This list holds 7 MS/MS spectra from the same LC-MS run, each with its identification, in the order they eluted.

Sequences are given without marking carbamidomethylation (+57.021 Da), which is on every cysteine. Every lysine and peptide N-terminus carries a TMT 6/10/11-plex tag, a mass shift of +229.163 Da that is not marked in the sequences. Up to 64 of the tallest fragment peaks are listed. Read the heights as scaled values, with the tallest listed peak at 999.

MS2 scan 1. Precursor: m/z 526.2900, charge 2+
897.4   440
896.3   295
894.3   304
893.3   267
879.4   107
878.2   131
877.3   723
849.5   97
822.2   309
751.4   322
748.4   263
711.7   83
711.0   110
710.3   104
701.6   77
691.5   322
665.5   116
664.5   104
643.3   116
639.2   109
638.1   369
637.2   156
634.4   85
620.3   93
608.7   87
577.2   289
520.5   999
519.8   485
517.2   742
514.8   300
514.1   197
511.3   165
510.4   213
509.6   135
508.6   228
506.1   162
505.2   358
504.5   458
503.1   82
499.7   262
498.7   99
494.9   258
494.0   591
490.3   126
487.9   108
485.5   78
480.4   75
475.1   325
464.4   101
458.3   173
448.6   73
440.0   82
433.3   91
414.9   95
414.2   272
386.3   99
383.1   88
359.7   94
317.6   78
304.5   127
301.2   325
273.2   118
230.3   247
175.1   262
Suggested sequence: ALYGGGER (99%)
Explained intensity: 34%
Backbone bonds with an ion: 7 of 7
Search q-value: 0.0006
Species: Paratrimastix pyriformis
Observed mass: 1050.565 Da
Residues the ladder does not order: none
Annotation:
897.4   440 ?
896.3   295 ?
894.3   304 ?
893.3   267 ?
879.4   107 ?
878.2   131 b7 isotope
877.3   723 b7
849.5   97 ?
822.2   309 ?
751.4   322 y7
748.4   263 b6
711.7   83 ?
711.0   110 ?
710.3   104 ?
701.6   77 ?
691.5   322 b5
665.5   116 ?
664.5   104 ?
643.3   116 ?
639.2   109 y6 isotope
638.1   369 y6
637.2   156 ?
634.4   85 b4
620.3   93 y6-H2O
608.7   87 ?
577.2   289 b3
520.5   999 ?
519.8   485 ?
517.2   742 precursor-H2O++
514.8   300 ?
514.1   197 ?
511.3   165 ?
510.4   213 ?
509.6   135 ?
508.6   228 ?
506.1   162 ?
505.2   358 ?
504.5   458 ?
503.1   82 ?
499.7   262 ?
498.7   99 ?
494.9   258 ?
494.0   591 ?
490.3   126 ?
487.9   108 ?
485.5   78 ?
480.4   75 ?
475.1   325 y5
464.4   101 ?
458.3   173 ?
448.6   73 ?
440.0   82 ?
433.3   91 ?
414.9   95 ?
414.2   272 b2
386.3   99 a2
383.1   88 ?
359.7   94 ?
317.6   78 ?
304.5   127 ?
301.2   325 b1
273.2   118 a1
230.3   247 ?
175.1   262 y1

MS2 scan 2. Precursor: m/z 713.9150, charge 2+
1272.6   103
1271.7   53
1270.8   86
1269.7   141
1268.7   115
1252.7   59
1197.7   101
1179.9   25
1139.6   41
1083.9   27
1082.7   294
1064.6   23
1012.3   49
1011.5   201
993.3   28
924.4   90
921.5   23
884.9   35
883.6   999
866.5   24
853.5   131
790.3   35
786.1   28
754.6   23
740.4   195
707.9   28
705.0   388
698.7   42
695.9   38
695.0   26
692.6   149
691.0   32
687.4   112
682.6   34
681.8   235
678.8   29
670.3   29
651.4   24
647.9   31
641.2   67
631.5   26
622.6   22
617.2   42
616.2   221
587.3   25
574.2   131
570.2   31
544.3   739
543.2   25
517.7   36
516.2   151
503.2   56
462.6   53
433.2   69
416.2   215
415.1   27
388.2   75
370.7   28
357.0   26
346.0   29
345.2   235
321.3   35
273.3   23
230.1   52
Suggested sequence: DAQPVIASAGLR (99%)
Explained intensity: 64%
Backbone bonds with an ion: 8 of 11
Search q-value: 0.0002
Species: Paratrimastix pyriformis
Observed mass: 1425.815 Da
Residues the ladder does not order: A2-Q3, S8-G10
Annotation:
1272.6   103 ?
1271.7   53 ?
1270.8   86 ?
1269.7   141 ?
1268.7   115 ?
1252.7   59 b11
1197.7   101 ?
1179.9   25 ?
1139.6   41 b10
1083.9   27 ?
1082.7   294 y11
1064.6   23 ?
1012.3   49 ?
1011.5   201 b8 or y10
993.3   28 ?
924.4   90 b7
921.5   23 ?
884.9   35 ?
883.6   999 y9
866.5   24 y9-NH3
853.5   131 b6
790.3   35 ?
786.1   28 ?
754.6   23 ?
740.4   195 b5
707.9   28 ?
705.0   388 precursor-H2O++
698.7   42 ?
695.9   38 ?
695.0   26 ?
692.6   149 ?
691.0   32 ?
687.4   112 y7
682.6   34 ?
681.8   235 ?
678.8   29 ?
670.3   29 ?
651.4   24 ?
647.9   31 ?
641.2   67 b4
631.5   26 ?
622.6   22 ?
617.2   42 ?
616.2   221 ?
587.3   25 ?
574.2   131 y6
570.2   31 ?
544.3   739 b3
543.2   25 ?
517.7   36 ?
516.2   151 a3
503.2   56 y5
462.6   53 ?
433.2   69 ?
416.2   215 b2 or y4
415.1   27 ?
388.2   75 a2
370.7   28 ?
357.0   26 ?
346.0   29 ?
345.2   235 y3 or b1
321.3   35 ?
273.3   23 ?
230.1   52 ?

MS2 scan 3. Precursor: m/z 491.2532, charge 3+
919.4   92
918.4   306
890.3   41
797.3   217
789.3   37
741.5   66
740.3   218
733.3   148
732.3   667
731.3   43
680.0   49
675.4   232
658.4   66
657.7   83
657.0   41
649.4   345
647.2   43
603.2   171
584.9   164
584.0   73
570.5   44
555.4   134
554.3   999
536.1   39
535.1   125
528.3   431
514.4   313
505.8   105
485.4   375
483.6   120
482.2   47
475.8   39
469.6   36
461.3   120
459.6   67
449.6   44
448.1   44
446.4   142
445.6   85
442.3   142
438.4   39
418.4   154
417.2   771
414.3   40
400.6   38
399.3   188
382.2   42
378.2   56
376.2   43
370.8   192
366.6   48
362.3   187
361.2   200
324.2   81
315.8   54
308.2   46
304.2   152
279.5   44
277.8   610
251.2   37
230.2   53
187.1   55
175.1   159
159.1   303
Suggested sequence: MQWGWHLER (99%)
Explained intensity: 71%
Backbone bonds with an ion: 7 of 8
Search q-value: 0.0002
Species: Paratrimastix pyriformis
Observed mass: 1470.738 Da
Residues the ladder does not order: Q2-W3
Annotation:
919.4   92 b5 isotope
918.4   306 b5
890.3   41 ?
797.3   217 y6
789.3   37 ?
741.5   66 ?
740.3   218 y5
733.3   148 b4 isotope
732.3   667 b4
731.3   43 ?
680.0   49 ?
675.4   232 b3
658.4   66 ?
657.7   83 ?
657.0   41 ?
649.4   345 b8++
647.2   43 ?
603.2   171 ?
584.9   164 b7++
584.0   73 ?
570.5   44 ?
555.4   134 y4 isotope
554.3   999 y4
536.1   39 ?
535.1   125 ?
528.3   431 b6++
514.4   313 ?
505.8   105 ?
485.4   375 precursor-H2O+++
483.6   120 ?
482.2   47 ?
475.8   39 ?
469.6   36 ?
461.3   120 a2
459.6   67 ?
449.6   44 ?
448.1   44 ?
446.4   142 ?
445.6   85 ?
442.3   142 ?
438.4   39 ?
418.4   154 y3 isotope
417.2   771 y3
414.3   40 ?
400.6   38 ?
399.3   188 y6++
382.2   42 ?
378.2   56 ?
376.2   43 ?
370.8   192 y5++
366.6   48 b4++
362.3   187 ?
361.2   200 b1
324.2   81 ?
315.8   54 ?
308.2   46 ?
304.2   152 y2
279.5   44 ?
277.8   610 y4++
251.2   37 ?
230.2   53 ?
187.1   55 ?
175.1   159 y1
159.1   303 imm(W)

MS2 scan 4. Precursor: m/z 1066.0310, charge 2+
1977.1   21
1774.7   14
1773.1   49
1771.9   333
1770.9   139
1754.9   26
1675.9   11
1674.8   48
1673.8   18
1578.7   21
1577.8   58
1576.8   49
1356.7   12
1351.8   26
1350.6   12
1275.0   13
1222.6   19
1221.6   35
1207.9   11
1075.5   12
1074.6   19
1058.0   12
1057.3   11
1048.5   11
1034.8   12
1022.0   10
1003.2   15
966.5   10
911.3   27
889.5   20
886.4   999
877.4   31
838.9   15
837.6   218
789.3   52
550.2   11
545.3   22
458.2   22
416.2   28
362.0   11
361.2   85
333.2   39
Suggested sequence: MPPPEEFANNMVEIQR (99%)
Explained intensity: 69%
Backbone bonds with an ion: 8 of 15
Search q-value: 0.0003
Species: Paratrimastix pyriformis
Observed mass: 2130.047 Da
Residues the ladder does not order: P4-E6, F7-N9, M11-V12, I14-R16
Annotation:
1977.1   21 ?
1774.7   14 ?
1773.1   49 ?
1771.9   333 ?
1770.9   139 y15
1754.9   26 ?
1675.9   11 ?
1674.8   48 ?
1673.8   18 ?
1578.7   21 ?
1577.8   58 y13 isotope
1576.8   49 y13
1356.7   12 b10
1351.8   26 ?
1350.6   12 ?
1275.0   13 ?
1222.6   19 y10 isotope
1221.6   35 y10
1207.9   11 ?
1075.5   12 ?
1074.6   19 ?
1058.0   12 ?
1057.3   11 ?
1048.5   11 ?
1034.8   12 ?
1022.0   10 ?
1003.2   15 ?
966.5   10 ?
911.3   27 ?
889.5   20 y7
886.4   999 y15++
877.4   31 ?
838.9   15 ?
837.6   218 y14++
789.3   52 y13++
550.2   11 ?
545.3   22 y4
458.2   22 b2
416.2   28 y3
362.0   11 ?
361.2   85 b1
333.2   39 a1

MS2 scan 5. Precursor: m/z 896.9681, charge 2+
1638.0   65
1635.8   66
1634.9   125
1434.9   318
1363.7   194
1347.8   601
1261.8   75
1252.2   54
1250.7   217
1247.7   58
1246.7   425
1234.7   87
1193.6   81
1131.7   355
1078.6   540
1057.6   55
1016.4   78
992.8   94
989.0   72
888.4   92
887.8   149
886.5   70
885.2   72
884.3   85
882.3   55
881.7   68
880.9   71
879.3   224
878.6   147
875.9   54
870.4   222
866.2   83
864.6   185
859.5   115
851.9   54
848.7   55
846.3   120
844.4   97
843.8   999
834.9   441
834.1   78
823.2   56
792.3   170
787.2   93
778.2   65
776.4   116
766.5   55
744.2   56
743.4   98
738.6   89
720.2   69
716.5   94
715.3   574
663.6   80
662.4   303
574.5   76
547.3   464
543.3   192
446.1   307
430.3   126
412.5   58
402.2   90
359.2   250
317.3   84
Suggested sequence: SIIGDMGLDDTLASR (99%)
Explained intensity: 49%
Backbone bonds with an ion: 10 of 14
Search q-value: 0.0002
Species: Paratrimastix pyriformis
Observed mass: 1791.922 Da
Residues the ladder does not order: G7-L8, L12-R15
Annotation:
1638.0   65 ?
1635.8   66 ?
1634.9   125 ?
1434.9   318 ?
1363.7   194 y13
1347.8   601 b11
1261.8   75 ?
1252.2   54 ?
1250.7   217 y12
1247.7   58 b10 isotope
1246.7   425 b10
1234.7   87 ?
1193.6   81 y11
1131.7   355 b9
1078.6   540 y10
1057.6   55 ?
1016.4   78 b8
992.8   94 ?
989.0   72 ?
888.4   92 ?
887.8   149 precursor-H2O++
886.5   70 b7-NH3
885.2   72 ?
884.3   85 ?
882.3   55 ?
881.7   68 ?
880.9   71 ?
879.3   224 ?
878.6   147 ?
875.9   54 ?
870.4   222 ?
866.2   83 ?
864.6   185 ?
859.5   115 ?
851.9   54 ?
848.7   55 ?
846.3   120 b6
844.4   97 ?
843.8   999 ?
834.9   441 ?
834.1   78 ?
823.2   56 ?
792.3   170 ?
787.2   93 ?
778.2   65 ?
776.4   116 ?
766.5   55 ?
744.2   56 ?
743.4   98 ?
738.6   89 ?
720.2   69 ?
716.5   94 b5 isotope
715.3   574 b5
663.6   80 y6 isotope
662.4   303 y6
574.5   76 ?
547.3   464 y5
543.3   192 b3
446.1   307 y4 or y8++
430.3   126 b2
412.5   58 ?
402.2   90 a2
359.2   250 ?
317.3   84 b1

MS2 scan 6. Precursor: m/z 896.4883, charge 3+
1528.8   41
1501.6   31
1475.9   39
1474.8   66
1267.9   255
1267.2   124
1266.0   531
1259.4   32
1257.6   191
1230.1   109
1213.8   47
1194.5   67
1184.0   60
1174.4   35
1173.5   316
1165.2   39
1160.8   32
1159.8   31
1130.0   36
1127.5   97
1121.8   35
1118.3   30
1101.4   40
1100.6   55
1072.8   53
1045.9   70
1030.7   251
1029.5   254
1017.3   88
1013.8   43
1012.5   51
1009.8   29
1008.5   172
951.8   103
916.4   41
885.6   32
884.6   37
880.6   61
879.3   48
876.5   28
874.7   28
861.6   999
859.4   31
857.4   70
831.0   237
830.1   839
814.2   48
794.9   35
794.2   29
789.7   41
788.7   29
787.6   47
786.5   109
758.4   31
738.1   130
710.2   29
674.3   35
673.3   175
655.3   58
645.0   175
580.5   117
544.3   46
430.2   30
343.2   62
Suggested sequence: ISNEIAGDALGEEFKGYIFR (99%)
Explained intensity: 47%
Backbone bonds with an ion: 14 of 19
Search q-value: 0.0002
Species: Paratrimastix pyriformis
Observed mass: 2686.443 Da
Residues the ladder does not order: G7-D8, G11-E12, F14-K15, G16-Y17, I18-F19
Annotation:
1528.8   41 b13
1501.6   31 ?
1475.9   39 y10 isotope
1474.8   66 y10
1267.9   255 ?
1267.2   124 ?
1266.0   531 ?
1259.4   32 ?
1257.6   191 b19++
1230.1   109 ?
1213.8   47 b10
1194.5   67 ?
1184.0   60 ?
1174.4   35 ?
1173.5   316 y19++
1165.2   39 ?
1160.8   32 ?
1159.8   31 y7
1130.0   36 ?
1127.5   97 b17++
1121.8   35 ?
1118.3   30 ?
1101.4   40 b9 isotope
1100.6   55 b9
1072.8   53 y17++
1045.9   70 ?
1030.7   251 ?
1029.5   254 b8
1017.3   88 b15++
1013.8   43 ?
1012.5   51 ?
1009.8   29 ?
1008.5   172 ?
951.8   103 y15++
916.4   41 ?
885.6   32 ?
884.6   37 ?
880.6   61 ?
879.3   48 ?
876.5   28 ?
874.7   28 ?
861.6   999 ?
859.4   31 ?
857.4   70 b6
831.0   237 ?
830.1   839 y12++
814.2   48 ?
794.9   35 ?
794.2   29 ?
789.7   41 ?
788.7   29 ?
787.6   47 b5 isotope
786.5   109 b5
758.4   31 a5
738.1   130 y10++
710.2   29 ?
674.3   35 b4 isotope
673.3   175 b4
655.3   58 y5
645.0   175 y8++
580.5   117 y7++
544.3   46 b3
430.2   30 b2
343.2   62 b1

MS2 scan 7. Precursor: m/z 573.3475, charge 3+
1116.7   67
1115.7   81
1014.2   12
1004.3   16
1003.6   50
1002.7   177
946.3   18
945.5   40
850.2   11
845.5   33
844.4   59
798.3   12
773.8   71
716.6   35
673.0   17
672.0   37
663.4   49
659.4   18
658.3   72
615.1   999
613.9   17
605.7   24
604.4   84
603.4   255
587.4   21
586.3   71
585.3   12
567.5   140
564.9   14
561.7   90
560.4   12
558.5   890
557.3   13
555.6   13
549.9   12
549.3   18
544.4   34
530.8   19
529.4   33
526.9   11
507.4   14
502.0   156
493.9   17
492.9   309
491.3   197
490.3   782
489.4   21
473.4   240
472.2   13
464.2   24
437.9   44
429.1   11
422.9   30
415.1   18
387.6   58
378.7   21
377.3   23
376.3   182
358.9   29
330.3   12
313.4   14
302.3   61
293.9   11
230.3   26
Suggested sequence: SVLEWTGLLNK (99%)
Explained intensity: 87%
Backbone bonds with an ion: 8 of 10
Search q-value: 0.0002
Species: Paratrimastix pyriformis
Observed mass: 1717.021 Da
Residues the ladder does not order: S1-L3
Annotation:
1116.7   67 b8 isotope
1115.7   81 b8
1014.2   12 ?
1004.3   16 ?
1003.6   50 b7 isotope
1002.7   177 b7
946.3   18 b6 isotope
945.5   40 b6
850.2   11 ?
845.5   33 b5 isotope
844.4   59 b5
798.3   12 ?
773.8   71 ?
716.6   35 y4
673.0   17 ?
672.0   37 b10++
663.4   49 ?
659.4   18 b4 isotope
658.3   72 b4
615.1   999 b9++
613.9   17 ?
605.7   24 ?
604.4   84 y3 isotope
603.4   255 y3
587.4   21 ?
586.3   71 ?
585.3   12 ?
567.5   140 precursor-H2O+++
564.9   14 ?
561.7   90 ?
560.4   12 ?
558.5   890 b8++
557.3   13 ?
555.6   13 ?
549.9   12 ?
549.3   18 ?
544.4   34 ?
530.8   19 ?
529.4   33 b3
526.9   11 ?
507.4   14 ?
502.0   156 b7++
493.9   17 ?
492.9   309 b7-H2O++
491.3   197 y2 isotope
490.3   782 y2
489.4   21 ?
473.4   240 b6++ or y2-NH3
472.2   13 ?
464.2   24 b6-H2O++
437.9   44 y6++
429.1   11 ?
422.9   30 b5++
415.1   18 ?
387.6   58 y5++
378.7   21 ?
377.3   23 y1 isotope
376.3   182 y1
358.9   29 y4++
330.3   12 ?
313.4   14 ?
302.3   61 y3++
293.9   11 ?
230.3   26 ?

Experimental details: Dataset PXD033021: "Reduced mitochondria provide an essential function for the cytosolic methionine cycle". organism=Paratrimastix pyriformis. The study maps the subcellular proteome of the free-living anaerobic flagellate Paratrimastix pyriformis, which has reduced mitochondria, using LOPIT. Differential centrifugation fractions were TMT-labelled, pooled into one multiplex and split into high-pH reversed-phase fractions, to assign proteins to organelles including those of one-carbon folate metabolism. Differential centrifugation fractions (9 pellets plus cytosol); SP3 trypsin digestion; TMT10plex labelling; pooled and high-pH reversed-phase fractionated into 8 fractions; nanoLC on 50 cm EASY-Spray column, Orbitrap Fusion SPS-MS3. The proteins underwent trypsin digestion. The fragmentation method was CID, and the measurements were made on Orbitrap Fusion. The fragment scans are low resolution (about ±0.5 m/z).